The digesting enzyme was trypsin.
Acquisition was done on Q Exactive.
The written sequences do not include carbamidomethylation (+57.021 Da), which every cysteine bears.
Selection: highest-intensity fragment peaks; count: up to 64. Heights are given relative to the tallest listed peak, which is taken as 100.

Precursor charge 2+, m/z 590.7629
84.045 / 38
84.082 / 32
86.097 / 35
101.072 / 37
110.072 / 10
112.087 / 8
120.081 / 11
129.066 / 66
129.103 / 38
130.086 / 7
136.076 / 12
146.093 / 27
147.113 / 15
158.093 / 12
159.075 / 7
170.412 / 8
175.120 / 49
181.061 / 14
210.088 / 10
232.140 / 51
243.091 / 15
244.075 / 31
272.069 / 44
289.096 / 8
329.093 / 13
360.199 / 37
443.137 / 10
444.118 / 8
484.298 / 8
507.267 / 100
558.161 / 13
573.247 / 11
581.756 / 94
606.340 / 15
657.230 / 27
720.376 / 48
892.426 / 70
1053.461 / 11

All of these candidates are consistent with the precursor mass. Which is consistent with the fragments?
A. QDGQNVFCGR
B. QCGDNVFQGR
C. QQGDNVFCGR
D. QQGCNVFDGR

Answer: B (QCGDNVFQGR).

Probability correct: 0.99
Peak annotations: 84.045: Q-NH3 immonium; 101.072: a1; 112.087: R-NH3 immonium; 120.081: F immonium; 158.093: y1-NH3; 175.120: y1; 232.140: y2; 272.069: b2-NH3; 289.096: b2; 329.093: b3-NH3; 360.199: y3; 443.137: b4-H2O; 444.118: b4-NH3; 507.267: y4; 558.161: b5-NH3; 581.756: precursor-H2O^2+; 606.340: y5; 657.230: b6-NH3; 720.376: y6; 892.426: y8